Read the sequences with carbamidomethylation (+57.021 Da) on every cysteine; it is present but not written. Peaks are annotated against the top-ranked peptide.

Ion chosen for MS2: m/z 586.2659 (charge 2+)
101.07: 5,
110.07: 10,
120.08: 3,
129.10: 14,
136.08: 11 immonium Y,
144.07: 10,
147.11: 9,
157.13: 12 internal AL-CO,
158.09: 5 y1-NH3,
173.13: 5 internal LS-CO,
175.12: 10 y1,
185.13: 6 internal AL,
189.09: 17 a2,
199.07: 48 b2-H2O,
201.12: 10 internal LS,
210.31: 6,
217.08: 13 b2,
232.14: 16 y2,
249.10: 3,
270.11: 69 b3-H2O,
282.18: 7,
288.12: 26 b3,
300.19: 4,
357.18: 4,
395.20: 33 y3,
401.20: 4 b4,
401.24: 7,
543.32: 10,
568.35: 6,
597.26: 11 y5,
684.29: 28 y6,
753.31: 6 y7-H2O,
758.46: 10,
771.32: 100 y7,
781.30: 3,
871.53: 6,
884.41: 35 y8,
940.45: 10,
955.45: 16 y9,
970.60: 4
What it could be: {"DTALSSSDYGR": "very high, 99%"}
PTMs: none | Molecular formula: C47H74N14O21 | Monoisotopic mass: 1170.5153 Da | Error: +1.7 ppm | Share of listed intensity explained: 79% | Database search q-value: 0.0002

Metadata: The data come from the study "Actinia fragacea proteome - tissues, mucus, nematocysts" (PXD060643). Species sampled: Actinia fragacea. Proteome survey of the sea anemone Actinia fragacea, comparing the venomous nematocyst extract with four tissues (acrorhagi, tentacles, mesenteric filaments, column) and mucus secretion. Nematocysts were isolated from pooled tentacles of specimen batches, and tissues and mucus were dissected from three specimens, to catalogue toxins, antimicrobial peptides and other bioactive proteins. The sample: material: nematocysts; extract: SDT buffer protein extract, trypsin digest. For digestion, trypsin was used. MS/MS acquired on Q Exactive HF.